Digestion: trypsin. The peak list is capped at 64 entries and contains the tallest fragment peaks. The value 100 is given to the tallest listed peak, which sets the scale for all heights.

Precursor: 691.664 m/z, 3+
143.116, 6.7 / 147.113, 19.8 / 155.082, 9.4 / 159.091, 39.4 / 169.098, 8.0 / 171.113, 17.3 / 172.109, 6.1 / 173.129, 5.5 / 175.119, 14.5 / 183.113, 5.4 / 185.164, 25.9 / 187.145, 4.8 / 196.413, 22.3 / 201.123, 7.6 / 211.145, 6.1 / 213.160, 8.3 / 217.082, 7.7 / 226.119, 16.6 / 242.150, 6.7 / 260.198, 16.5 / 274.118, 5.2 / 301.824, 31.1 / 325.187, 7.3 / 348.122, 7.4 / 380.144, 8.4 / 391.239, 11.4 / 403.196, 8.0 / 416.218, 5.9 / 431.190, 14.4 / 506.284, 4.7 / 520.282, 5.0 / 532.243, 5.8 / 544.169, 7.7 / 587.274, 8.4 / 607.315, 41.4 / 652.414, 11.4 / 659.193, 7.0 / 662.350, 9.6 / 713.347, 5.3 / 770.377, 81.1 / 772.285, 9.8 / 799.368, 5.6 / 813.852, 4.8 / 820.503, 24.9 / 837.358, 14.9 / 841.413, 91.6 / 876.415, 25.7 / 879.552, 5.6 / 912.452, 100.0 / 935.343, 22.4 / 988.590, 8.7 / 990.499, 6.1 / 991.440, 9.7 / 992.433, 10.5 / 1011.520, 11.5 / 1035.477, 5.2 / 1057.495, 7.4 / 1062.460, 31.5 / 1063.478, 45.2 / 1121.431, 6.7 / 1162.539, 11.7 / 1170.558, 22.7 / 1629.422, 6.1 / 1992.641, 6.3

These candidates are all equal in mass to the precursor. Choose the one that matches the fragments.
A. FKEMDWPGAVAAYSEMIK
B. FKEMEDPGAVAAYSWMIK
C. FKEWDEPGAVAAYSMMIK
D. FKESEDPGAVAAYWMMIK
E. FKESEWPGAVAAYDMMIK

A
How many b and y ions match? 11 for A, 3 for B, 3 for C, 3 for D and 3 for E.

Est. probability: 99%
Peak labels:
147.11 y1
260.20 y2
391.24 y3
520.28 y4
607.32 y5
770.38 y6
841.41 y7
912.45 y8
1011.52 y9
837.36 b6
991.44 b8
155.08 int PG
171.11 int AV
217.08 int SE
226.12 int PGA
242.15 int AVA
325.19 int PGAV
348.12 int SEM
380.14 int YSE
159.09 imm(W)